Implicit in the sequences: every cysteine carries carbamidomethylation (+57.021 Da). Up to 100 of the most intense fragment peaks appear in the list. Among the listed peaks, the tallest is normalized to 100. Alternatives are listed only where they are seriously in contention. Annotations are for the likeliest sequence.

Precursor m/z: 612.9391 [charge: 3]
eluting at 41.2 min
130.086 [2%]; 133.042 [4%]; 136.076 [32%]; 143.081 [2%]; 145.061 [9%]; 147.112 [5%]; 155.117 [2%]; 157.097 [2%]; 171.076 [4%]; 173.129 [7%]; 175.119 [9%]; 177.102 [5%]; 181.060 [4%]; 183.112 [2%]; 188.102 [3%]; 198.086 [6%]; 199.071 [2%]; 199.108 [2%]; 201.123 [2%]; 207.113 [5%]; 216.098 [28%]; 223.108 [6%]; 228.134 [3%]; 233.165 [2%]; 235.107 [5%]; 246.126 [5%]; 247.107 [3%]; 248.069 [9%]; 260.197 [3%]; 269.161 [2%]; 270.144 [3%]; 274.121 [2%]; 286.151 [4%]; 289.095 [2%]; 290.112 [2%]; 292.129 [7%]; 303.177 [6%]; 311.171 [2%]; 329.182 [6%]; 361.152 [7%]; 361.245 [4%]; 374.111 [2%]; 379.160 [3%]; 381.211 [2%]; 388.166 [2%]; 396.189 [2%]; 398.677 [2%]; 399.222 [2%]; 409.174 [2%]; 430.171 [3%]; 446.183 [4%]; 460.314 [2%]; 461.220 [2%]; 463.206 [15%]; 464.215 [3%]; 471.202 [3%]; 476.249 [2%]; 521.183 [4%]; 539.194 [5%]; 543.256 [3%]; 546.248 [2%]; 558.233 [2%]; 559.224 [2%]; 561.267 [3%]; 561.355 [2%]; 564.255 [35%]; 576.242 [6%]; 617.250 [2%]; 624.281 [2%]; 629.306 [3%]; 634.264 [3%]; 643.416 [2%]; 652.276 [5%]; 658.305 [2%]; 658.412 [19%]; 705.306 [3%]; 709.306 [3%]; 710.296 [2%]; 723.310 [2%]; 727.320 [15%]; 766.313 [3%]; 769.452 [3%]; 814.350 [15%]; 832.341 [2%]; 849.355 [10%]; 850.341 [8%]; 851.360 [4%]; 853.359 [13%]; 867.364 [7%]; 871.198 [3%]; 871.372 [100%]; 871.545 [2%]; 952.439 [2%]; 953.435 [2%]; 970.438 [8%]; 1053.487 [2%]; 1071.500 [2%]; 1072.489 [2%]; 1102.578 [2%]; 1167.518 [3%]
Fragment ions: 175.12 y1 +R | 303.18 y2 +Q | 463.21 y3 +C | 564.26 y4 +T | 727.32 y5 +Y | 814.35 y6 +S | 871.37 y7 +G | 970.44 y8 +V | 1071.50 y9 +T | 145.06 b2 +SG | 292.13 b3 +F | 379.16 b4 +S | 539.19 b5 +C | 652.28 b6 +I | 766.31 b7 +N | 867.36 b8 +T | 286.15 y2-NH3 | 446.18 y3-NH3 | 546.25 y4-H2O | 709.31 y5-H2O | 710.30 y5-NH3 | 398.68 y6-H2O^2 | 853.36 y7-H2O | 952.44 y8-H2O | 1053.49 y9-H2O | 1167.52 y10-H2O | 274.12 b3-H2O | 361.15 b4-H2O | 521.18 b5-H2O | 634.26 b6-H2O | 849.36 b8-H2O | 850.34 b8-NH3 | 624.28 a6 | 157.10 int. VG | 173.13 int. TV-CO | 183.11 int. TV-H2O | 201.12 int. TV | 207.11 int. FS-CO | 228.13 int. IN | 235.11 int. FS | 248.07 int. SC | 289.10 int. CQ | 388.17 int. CIN | 409.17 int. GSYT | 133.04 immonium C(cam) | 136.08 immonium Y | 953.44 y8-H2O M+1
Call: SGFSCINTVGSYTCQR
ID confidence: very high
PTMs: only the fixed ones; Chemical formula: C75H117N23O27S2; Error: +1.3 ppm; Share of listed intensity explained: 67%; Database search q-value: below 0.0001; Protein: Fibulin-2 (Fbln2, P37889); Location: 860-875; Species: Mus musculus; Neutral mass: 1835.795 Da
Another precursor seems to contribute: SQIFSTASDNQPTVTIK (3+, m/z 612.98): 147.11 y1 | 216.10 b2 | 260.20 y2 | 329.18 b3 | 361.25 y3 | 460.31 y4 | 476.25 b4 | 658.41 y6 | 1102.58 y10

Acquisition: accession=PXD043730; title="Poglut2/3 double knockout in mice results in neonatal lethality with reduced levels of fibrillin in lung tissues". The sample was sourced from Mus musculus. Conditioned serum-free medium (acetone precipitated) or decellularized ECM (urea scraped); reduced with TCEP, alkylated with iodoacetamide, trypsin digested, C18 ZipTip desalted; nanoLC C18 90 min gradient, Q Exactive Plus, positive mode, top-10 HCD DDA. The proteins were cleaved with trypsin. The peptide ions were fragmented by HCD.